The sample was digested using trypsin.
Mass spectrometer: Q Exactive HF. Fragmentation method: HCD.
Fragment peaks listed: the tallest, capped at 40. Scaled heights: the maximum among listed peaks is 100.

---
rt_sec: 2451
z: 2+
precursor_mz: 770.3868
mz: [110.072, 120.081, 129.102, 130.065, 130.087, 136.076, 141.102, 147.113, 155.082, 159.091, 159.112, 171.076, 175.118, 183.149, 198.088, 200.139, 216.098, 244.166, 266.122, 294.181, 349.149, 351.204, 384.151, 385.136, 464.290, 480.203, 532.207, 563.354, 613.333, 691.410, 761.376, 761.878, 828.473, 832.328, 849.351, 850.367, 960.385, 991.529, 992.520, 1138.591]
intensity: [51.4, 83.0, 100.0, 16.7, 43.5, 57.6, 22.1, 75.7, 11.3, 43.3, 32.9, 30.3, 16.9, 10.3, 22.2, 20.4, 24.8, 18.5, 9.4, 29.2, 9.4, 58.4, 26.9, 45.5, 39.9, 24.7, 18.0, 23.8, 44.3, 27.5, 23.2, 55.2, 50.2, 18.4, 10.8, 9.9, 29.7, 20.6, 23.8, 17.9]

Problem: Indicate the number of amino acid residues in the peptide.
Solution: 13 residues in total.

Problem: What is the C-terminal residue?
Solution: It is lysine (K).

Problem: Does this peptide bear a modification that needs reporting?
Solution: No, nothing to report.

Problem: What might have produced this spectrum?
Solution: QSADFYHQVLGFK
Est. probability: 0.99

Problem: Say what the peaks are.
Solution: {"147.113": "y1 +K", "294.181": "y2 +F", "351.204": "y3 +G", "464.290": "y4 +L", "563.354": "y5 +V", "691.410": "y6 +Q", "828.473": "y7 +H", "991.529": "y8 +Y", "1138.591": "y9 +F", "216.098": "b2 +QS", "849.351": "b7", "129.102": "y1-H2O", "130.087": "y1-NH3", "198.088": "b2-H2O", "384.151": "b4-H2O", "385.136": "b4-NH3", "532.207": "b5-NH3", "832.328": "b7-NH3", "960.385": "b8-NH3", "480.203": "b8-H2O++", "761.376": "prec-H2O++", "761.878": "prec-NH3++", "266.122": "internal HQ", "110.072": "imm. H", "120.081": "imm. F", "136.076": "imm. Y"}

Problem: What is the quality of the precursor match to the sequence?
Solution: Calculated m/z: 770.3832; error: +4.7 ppm.